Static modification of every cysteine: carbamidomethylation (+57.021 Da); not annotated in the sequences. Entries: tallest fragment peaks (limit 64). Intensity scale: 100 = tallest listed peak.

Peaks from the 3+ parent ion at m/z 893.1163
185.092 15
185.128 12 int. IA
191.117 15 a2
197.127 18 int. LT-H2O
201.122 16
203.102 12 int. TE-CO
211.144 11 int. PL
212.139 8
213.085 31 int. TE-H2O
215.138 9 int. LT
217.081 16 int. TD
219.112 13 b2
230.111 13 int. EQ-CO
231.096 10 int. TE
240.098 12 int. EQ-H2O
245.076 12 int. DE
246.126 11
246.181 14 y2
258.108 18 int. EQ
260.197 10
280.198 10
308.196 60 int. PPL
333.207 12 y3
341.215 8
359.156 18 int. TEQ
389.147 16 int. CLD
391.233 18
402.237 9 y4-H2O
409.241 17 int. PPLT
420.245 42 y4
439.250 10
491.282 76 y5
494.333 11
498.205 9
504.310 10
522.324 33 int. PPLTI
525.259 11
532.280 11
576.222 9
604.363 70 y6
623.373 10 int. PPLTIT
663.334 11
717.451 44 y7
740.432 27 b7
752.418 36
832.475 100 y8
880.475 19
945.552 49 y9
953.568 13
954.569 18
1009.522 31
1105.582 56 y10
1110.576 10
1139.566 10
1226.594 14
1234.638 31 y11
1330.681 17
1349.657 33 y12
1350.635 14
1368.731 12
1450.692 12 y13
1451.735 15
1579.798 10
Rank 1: FAPPLTITEQETDECLDIIASSVK
Certainty: 99%
Modifications: only the fixed ones
Molecular formula: C117H189N27O42S
Calculated monoisotopic mass: 2676.3204 Da
Precursor mass error: +2.5 ppm
Intensity explained: 70%
Bonds covered: 14 of 23
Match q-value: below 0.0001
Stretches of unproven order: F1-A2, P3-I7, T8-E11, V23-K24

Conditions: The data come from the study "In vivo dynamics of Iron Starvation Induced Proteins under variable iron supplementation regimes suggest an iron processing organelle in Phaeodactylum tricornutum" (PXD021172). Sample from Phaeodactylum tricornutum. The sample: material: cells. Cleavage enzyme: trypsin. Measurements were performed with Q Exactive Plus as the instrument.